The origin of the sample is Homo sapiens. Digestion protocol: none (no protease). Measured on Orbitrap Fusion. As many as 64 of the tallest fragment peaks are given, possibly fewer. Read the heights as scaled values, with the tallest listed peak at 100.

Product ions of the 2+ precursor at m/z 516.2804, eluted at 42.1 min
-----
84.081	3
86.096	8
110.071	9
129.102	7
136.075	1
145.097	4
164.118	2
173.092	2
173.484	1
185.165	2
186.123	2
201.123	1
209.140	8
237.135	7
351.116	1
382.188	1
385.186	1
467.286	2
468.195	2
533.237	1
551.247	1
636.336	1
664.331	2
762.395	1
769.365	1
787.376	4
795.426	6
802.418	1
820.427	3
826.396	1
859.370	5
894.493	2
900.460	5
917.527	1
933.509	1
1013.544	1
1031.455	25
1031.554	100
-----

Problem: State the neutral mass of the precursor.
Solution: 1030.546 Da, i.e. (m/z − 1.00728) × 2.

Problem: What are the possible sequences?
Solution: HVYSGKDLI
Est. probability: 0.99

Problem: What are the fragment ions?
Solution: 84.081 K-NH3 immonium; 86.096 L/I immonium; 110.071 H immonium; 136.075 Y immonium; 209.140 a2; 237.135 b2; 382.188 b3-H2O; 385.186 b7-H2O++; 769.365 b7-H2O; 787.376 b7; 795.426 y7; 894.493 y8; 900.460 b8; 1031.554 prec

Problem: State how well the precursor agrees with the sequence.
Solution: The expected m/z is 516.2796, making the error +1.5 ppm.

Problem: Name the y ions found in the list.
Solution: y7 and y8.

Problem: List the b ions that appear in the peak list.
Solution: b2, b7 and b8.

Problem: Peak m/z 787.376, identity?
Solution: m/z 787.376 is labelled b7, which refers to the first 7 residues (HVYSGKD), charge 1+.